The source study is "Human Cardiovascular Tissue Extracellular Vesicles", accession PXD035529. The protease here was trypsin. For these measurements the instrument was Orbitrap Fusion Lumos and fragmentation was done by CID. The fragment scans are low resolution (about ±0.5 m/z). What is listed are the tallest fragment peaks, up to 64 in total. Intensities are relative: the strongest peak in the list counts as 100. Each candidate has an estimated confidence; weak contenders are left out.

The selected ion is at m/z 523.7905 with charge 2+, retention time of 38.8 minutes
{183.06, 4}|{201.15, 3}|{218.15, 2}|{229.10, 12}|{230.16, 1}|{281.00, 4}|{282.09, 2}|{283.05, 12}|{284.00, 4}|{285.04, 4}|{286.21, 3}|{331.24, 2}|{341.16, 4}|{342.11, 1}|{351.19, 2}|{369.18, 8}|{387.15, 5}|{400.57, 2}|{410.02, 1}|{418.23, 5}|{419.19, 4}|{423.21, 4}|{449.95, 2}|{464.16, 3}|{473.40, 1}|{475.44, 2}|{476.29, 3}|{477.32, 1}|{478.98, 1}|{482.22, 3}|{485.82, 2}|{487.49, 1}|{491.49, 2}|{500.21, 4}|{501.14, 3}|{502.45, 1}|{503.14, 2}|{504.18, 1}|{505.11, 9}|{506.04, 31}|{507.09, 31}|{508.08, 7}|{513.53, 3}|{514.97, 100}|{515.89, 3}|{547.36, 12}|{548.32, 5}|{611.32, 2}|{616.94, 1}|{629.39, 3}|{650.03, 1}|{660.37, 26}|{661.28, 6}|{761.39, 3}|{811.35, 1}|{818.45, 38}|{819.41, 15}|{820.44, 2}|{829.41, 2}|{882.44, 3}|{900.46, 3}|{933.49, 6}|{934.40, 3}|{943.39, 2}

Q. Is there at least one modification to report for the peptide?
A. None.

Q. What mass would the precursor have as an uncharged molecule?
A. Multiplying (m/z − 1.00728) by 2 gives a neutral mass of 1045.566 Da.

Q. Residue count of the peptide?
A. 10 residues in total.

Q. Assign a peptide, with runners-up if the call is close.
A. LDGTLESLAK
Chance of being right: 99%

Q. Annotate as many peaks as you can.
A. 218.15 [y2+], 229.10 [b2+], 331.24 [y3+], 369.18 [b4-H2O+], 387.15 [b4+], 418.23 [y4+], 482.22 [b5-H2O+], 500.21 [b5+], 514.97 [parent-H2O++], 547.36 [y5+], 548.32 [y5+ M+1], 611.32 [b6-H2O+], 629.39 [b6+], 660.37 [y6+], 661.28 [y6+ M+1], 761.39 [y7+], 818.45 [y8+], 819.41 [y8+ M+1], 829.41 [b8+], 882.44 [b9-H2O+], 900.46 [b9+], 933.49 [y9+], 934.40 [y9+ M+1]

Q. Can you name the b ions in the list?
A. b2, b4, b5, b6, b8 and b9.

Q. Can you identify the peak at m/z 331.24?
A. m/z 331.24 corresponds to y3+, i.e. the last 3 residues (LAK), charge 1+.

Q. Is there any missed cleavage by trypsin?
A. No missed sites.

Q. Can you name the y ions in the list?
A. y2, y3, y4, y5, y6, y7, y8 and y9.